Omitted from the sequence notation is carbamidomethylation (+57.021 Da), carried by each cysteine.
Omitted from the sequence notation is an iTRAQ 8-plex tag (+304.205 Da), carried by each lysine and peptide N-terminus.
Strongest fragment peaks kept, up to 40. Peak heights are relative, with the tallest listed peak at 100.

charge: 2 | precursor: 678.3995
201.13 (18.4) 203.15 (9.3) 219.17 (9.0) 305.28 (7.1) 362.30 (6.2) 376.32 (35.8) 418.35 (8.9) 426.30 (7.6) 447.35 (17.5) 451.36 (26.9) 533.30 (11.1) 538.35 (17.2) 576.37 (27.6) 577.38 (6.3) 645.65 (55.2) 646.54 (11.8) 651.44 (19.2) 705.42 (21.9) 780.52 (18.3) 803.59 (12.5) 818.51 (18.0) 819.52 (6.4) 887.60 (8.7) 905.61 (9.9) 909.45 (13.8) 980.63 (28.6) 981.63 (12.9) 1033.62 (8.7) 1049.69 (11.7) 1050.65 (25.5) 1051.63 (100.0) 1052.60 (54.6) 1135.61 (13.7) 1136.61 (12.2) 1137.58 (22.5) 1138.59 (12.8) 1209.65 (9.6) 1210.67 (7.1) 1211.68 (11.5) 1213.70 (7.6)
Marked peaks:
451.36 y1 +K
538.35 y2 +S
651.44 y3 +L
780.52 y4 +E
909.45 y5 +E
980.63 y6 +A
376.32 b1 +A
447.35 b2 +A
576.37 b3 +E
705.42 b4 +E
818.51 b5 +L
905.61 b6 +S
887.60 b6-H2O
577.38 b3+i
819.52 b5+i
981.63 y6+i
Candidate: AAEELSK (prob. 0.99)
Molecular formula: C45[13C]14H102N14[15N]2O19
Theoretical neutral mass: 1354.7918 Da
Precursor error: -5.4 ppm
Share of listed intensity explained: 39%
Bond coverage: 6 of 6
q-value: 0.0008
Source protein: Programmed cell death 6-interacting protein (Pdcd6ip, Q9QZA2)
Protein positions: 42-48

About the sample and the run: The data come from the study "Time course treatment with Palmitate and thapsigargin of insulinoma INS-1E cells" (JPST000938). Source organism: Rattus rattus. Proteolysis was carried out with trypsin. Spectra from LTQ Orbitrap Velos, fragmentation method CID. Fragment m/z values are accurate only to about 0.5.